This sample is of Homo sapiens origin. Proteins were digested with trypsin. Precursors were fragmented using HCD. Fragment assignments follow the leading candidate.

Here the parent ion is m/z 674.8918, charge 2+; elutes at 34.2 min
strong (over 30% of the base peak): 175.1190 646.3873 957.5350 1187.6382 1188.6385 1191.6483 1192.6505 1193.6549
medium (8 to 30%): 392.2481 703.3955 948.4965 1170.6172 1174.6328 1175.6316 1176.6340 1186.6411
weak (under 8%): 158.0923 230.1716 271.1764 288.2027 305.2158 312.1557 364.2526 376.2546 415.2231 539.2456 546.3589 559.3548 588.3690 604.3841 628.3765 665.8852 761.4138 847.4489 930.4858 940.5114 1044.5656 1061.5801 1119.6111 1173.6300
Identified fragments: 646.3873 [y6] | 175.1190 [y1] | 957.5350 [y9] | 392.2481 [b1] | 703.3955 [b4] | 948.4965 [b7] | 930.4858 [b7-H2O] | 588.3690 [b3] | 364.2526 [a1] | 271.1764 [y2-NH3] | 305.2158 [whole tag] | 761.4138 [y7] | 847.4489 [b6] | 312.1557 [int. PVD] | 158.0923 [y1-NH3] | 1061.5801 [b8] | 665.8852 [precursor-H2O 2+] | 559.3548 [y5] | 628.3765 [y6-H2O] | 940.5114 [y9-NH3] | 288.2027 [y2]
Matches:
  [TMTpro]-SPVDSGTILR [0.99]
Formula: C52[13C]7H102N14[15N]2O19
Calculated mass: 1347.7683 Da
Error: +0.6 ppm
Matched intensity: 48%
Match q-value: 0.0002
Taxon: Homo sapiens